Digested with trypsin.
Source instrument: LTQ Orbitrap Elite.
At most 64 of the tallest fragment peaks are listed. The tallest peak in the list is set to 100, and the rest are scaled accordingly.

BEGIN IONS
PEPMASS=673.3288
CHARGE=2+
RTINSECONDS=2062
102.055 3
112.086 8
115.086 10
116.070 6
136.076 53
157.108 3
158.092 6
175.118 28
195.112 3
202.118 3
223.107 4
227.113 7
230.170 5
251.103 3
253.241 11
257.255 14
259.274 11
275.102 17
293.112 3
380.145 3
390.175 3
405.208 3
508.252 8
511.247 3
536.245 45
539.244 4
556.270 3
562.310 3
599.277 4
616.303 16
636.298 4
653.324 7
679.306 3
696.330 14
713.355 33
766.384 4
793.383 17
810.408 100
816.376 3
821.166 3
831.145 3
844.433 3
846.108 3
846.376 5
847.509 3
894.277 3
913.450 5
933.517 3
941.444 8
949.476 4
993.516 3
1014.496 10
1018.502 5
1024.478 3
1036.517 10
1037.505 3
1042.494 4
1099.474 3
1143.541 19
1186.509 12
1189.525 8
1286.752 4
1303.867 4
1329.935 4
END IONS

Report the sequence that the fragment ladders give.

The precursor has m/z 673.3288 and charge 2+, which gives a neutral mass of 1344.643 Da.

y series (read from the C-terminus; start 19.018, water plus a proton):
y1 175.118: +156.100 = R
y3 405.208: +230.090 = a gap that may be E + T, or M + V (this step gives no order)
y5 616.303: +211.095 = a gap that may be N + P (this step gives no order)
y6 713.355: +97.052 = P
y7 810.408: +97.053 = P
Last y ion to MH+: 535.24 = residues left unassigned

b ions: N-terminus first, starting mass one proton (1.007):
b2 293.112: +292.105 = a gap that may be E + Y (this step gives no order)
b3 380.145: +87.033 = S
b4 536.245: +156.100 = R
b ion 941.444: +405.199 = residues left unassigned
b ion 1042.494: +101.050 = T
MH+ minus water minus the last b ion: 285.15 = a gap that may be E + R, or V + W (this step gives no order)

Joining the ladders at b 1042.494 and y 175.118: 129.05 = E

These singly charged ions give only part of the sequence: [292.105 Da]SRPP[211.095 Da]TER.

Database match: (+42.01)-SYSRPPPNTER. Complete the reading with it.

(+42.01)-SY accounts for the 292.105 gap (calc. 292.106).
PN accounts for the 211.095 gap (calc. 211.096).
Whole peptide: calculated 1344.642 Da, measured 1344.643.

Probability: 0.99
Fragment matches: a1+ = 102.055, imm(R-NH3) = 112.086, imm(Y) = 136.076, y1-H2O+ = 157.108, y1-NH3+ = 158.092, y1+ = 175.118, int. PP = 195.112, int. YS-CO = 223.107, int. YS = 251.103, b2-H2O+ = 275.102, b2+ = 293.112, b3+ = 380.145, y3+ = 405.208, a4+ = 508.252, b4+ = 536.245, int. PPNTE = 539.244, y5-NH3+ = 599.277, y5+ = 616.303, int. PPPNTE = 636.298, y6-NH3+ = 696.330, y6+ = 713.355, y7-NH3+ = 793.383, y7+ = 810.408, a8+ = 913.450, b8+ = 941.444, y8-NH3+ = 949.476, a9+ = 1014.496, b9-H2O+ = 1024.478, y9-NH3+ = 1036.517, b9+ = 1042.494